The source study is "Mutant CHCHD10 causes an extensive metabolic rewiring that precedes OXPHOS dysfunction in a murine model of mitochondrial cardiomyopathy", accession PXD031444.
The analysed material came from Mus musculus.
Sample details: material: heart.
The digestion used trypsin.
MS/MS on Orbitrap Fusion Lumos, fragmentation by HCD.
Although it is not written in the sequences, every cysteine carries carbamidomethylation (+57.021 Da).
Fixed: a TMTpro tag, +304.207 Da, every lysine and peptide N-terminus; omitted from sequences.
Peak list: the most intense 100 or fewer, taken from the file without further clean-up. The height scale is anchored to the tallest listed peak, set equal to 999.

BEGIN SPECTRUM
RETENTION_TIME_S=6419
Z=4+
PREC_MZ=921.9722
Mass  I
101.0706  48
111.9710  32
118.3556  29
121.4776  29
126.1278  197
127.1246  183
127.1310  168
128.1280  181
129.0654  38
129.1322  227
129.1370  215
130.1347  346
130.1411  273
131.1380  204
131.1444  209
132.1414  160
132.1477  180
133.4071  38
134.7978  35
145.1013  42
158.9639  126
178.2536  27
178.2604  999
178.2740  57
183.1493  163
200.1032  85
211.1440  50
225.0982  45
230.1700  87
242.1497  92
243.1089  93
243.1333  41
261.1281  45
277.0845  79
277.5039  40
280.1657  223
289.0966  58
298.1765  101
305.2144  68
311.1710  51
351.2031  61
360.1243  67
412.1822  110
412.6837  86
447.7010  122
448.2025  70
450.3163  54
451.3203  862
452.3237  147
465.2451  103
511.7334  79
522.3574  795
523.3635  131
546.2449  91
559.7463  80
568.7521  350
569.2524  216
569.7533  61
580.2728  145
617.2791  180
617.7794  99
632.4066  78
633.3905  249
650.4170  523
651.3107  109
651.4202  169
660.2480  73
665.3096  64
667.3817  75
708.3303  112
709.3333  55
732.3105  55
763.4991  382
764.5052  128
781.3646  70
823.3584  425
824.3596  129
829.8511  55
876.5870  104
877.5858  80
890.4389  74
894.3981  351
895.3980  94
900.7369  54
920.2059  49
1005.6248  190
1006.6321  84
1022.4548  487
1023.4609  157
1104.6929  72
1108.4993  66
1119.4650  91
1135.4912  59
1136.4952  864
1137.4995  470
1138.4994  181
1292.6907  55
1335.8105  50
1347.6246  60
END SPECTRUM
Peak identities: 451.3203 y1, 522.3574 y2, 650.4170 y3, 763.4991 y4, 876.5870 y5, 1005.6248 y6, 1104.6929 y7, 465.2451 b1, 580.2728 b2, 708.3303 b3, 823.3584 b4, 894.3981 b5, 1022.4548 b6, 1136.4952 b7, 632.4066 y3-H2O, 633.3905 y3-NH3, 1119.4650 b7-NH3, 1108.4993 a7, 129.0654 AG internal, 183.1493 PL-CO internal, 200.1032 AQ internal, 211.1440 PL internal, 242.1497 LQ internal, 243.1089 QN internal, 243.1333 EL internal, 261.1281 LM[+15.9949] internal, 277.0845 M[+15.9949]E internal, 280.1657 PLS-H2O internal, 289.0966 GAC internal, 298.1765 PLS internal, 101.0706 Imm-Q, 305.2144 cleaved tag, 126.1278 reporter ion, 127.1246 reporter ion, 127.1310 reporter ion, 128.1280 reporter ion, 129.1322 reporter ion, 129.1370 reporter ion, 130.1347 reporter ion, 130.1411 reporter ion, 131.1380 reporter ion, 131.1444 reporter ion, 132.1414 reporter ion, 132.1477 reporter ion, 452.3237 y1 M+1, 523.3635 y2 M+1, 651.4202 y3 M+1, 709.3333 b3 M+1, 764.5052 y4 M+1, 824.3596 b4 M+1, 877.5858 y5 M+1, 895.3980 b5 M+1, 1006.6321 y6 M+1, 1023.4609 b6 M+1, 1137.4995 b7 M+1, 1138.4994 b7 M+2
Best match: CDQDAQNPLSAGLQGACLM[+15.9949]ETVELLQAK
ID confidence: confident
Mods: oxidation on M19 | Elemental formula: C142[13C]14H260N38[15N]4O53S3 | Precursor error: +3.9 ppm | Cleavages seen: 14 of 27 | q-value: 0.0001 | From protein: Dynactin subunit 2 (Dctn2, Q99KJ8) | Location: 241-268 | Organism: Mus musculus | Observed mass: 3683.860 Da | Order taken from the database: P8-T21